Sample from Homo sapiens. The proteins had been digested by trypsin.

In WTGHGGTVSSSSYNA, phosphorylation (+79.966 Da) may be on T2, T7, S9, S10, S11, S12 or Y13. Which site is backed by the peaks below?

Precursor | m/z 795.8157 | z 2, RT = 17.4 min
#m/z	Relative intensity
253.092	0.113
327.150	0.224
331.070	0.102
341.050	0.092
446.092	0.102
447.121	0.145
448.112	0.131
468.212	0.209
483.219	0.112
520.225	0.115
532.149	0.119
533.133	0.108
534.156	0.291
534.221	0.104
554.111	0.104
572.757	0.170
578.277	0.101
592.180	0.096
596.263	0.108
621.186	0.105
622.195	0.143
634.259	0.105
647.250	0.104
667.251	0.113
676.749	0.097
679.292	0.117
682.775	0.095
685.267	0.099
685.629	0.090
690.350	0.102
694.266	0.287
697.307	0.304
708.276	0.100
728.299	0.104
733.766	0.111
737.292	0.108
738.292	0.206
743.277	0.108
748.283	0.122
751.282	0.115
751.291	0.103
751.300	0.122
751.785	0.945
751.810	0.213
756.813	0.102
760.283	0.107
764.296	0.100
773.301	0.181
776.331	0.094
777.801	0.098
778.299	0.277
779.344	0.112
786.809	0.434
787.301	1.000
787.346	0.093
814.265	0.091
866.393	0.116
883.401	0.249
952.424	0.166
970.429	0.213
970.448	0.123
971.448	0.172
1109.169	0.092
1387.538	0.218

The ions y3 at 447.121 and b12++ at 572.757 fit Y13 and not S12. y3 at 447.121, y4 at 534.156 and b12++ at 572.757: consistent with Y13, not with S11. ion(s): y4 at 534.156, b12++ at 572.757 and b10 at 970.429 | fits: Y13 | does not fit: S10. The site of modification is Y13; the peptide is WTGHGGTVSSSSY[+79.9663]NA.

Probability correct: 0.95
Matched peaks: y3 at 447.12, y4 at 534.16, y5 at 621.19, b6 at 596.26, b7 at 697.31, b9 at 883.40, b10 at 970.43, b12++ at 572.76, b13 at 1387.54, b13++ at 694.27, b14++ at 751.29, b3-H2O at 327.15, b7-H2O at 679.29, b10-H2O at 952.42, b11-H2O++ at 520.23, b13-H2O++ at 685.27, precursor-H2O++ at 786.81, precursor-NH3++ at 787.30, int SY[+79.9663] at 331.07